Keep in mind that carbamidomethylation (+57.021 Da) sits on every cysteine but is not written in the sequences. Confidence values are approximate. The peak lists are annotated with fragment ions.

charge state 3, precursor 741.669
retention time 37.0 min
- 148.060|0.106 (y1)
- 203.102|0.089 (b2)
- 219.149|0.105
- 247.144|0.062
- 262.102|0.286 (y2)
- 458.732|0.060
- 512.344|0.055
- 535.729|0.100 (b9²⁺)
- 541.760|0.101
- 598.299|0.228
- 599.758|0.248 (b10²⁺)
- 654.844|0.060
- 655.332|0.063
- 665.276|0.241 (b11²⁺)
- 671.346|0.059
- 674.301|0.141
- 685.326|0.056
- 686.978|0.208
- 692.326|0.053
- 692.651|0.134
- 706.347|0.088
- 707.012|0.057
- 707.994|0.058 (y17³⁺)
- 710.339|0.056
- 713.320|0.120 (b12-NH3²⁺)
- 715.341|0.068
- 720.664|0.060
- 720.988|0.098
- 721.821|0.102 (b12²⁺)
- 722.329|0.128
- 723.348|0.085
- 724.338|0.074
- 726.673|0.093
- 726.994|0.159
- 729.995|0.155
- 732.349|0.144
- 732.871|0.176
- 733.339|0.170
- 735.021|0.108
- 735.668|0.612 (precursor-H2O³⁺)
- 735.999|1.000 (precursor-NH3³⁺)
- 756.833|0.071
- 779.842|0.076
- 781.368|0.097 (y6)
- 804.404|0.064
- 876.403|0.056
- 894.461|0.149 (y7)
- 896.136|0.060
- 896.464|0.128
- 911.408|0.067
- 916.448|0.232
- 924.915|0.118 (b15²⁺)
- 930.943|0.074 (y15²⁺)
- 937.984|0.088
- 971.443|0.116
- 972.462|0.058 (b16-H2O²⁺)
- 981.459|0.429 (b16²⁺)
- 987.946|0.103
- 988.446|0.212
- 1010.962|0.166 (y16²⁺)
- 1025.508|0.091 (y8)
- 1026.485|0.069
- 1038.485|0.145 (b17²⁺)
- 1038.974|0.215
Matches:
1. TTCGHTHFQQMIDKYINE (prob. 0.99)
Modified residues: only the fixed ones
Calculated monoisotopic mass: 2221.9885 Da
Intensity explained: 48%

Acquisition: The fragmentation method was HCD. Material: synthetic peptides.